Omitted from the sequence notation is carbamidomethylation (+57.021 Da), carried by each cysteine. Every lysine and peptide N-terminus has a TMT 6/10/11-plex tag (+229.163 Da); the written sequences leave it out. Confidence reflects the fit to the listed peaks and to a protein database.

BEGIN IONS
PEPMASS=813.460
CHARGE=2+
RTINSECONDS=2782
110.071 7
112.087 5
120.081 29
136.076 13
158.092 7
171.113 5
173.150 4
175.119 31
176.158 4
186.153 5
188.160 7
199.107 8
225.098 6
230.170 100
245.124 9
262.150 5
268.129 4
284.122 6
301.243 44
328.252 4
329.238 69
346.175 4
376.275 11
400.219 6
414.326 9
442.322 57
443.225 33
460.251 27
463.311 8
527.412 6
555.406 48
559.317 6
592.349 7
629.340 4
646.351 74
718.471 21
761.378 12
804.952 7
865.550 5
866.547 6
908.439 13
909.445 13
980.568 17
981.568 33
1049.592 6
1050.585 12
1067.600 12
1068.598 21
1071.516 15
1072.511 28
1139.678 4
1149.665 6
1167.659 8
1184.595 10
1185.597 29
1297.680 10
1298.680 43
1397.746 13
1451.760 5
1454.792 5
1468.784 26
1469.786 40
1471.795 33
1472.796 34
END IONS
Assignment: VLLYFDSVPTSR
Match probability: 99%
Alternatives: -
Formula: C73[13C]4H121N16[15N]O21
Matched intensity: 62%
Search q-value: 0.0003
Measured neutral mass: 1624.905 Da
Cleavage: one end was not made by the enzyme
Order not fixed by the main ion series: P9-T10
Peak identities: 112.09 immonium R-NH3, 120.08 immonium F, 136.08 immonium Y, 158.09 y1-NH3, 171.11 PT-CO internal, 175.12 y1, 199.11 PT internal, 230.17 intact tag, 245.12 y2-NH3, 262.15 y2, 301.24 a1, 329.24 b1, 346.18 y3-NH3, 414.33 a2, 442.32 b2, 443.23 y4-NH3, 460.25 y4, 527.41 a3, 555.41 b3, 559.32 y5, 646.35 y6, 718.47 b4, 761.38 y7, 804.95 parent-NH3++, 908.44 y8, 909.45 y8 iso1, 980.57 b6, 1049.59 b7-H2O, 1067.60 b7, 1071.52 y9, 1184.60 y10, 1297.68 y11

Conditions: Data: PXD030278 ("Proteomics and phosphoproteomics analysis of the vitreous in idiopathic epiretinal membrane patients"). The sample comes from Homo sapiens. Recorded for this sample: material: vitreous humor. Digestion was done with trypsin. Acquired on Orbitrap Exploris 480 with HCD.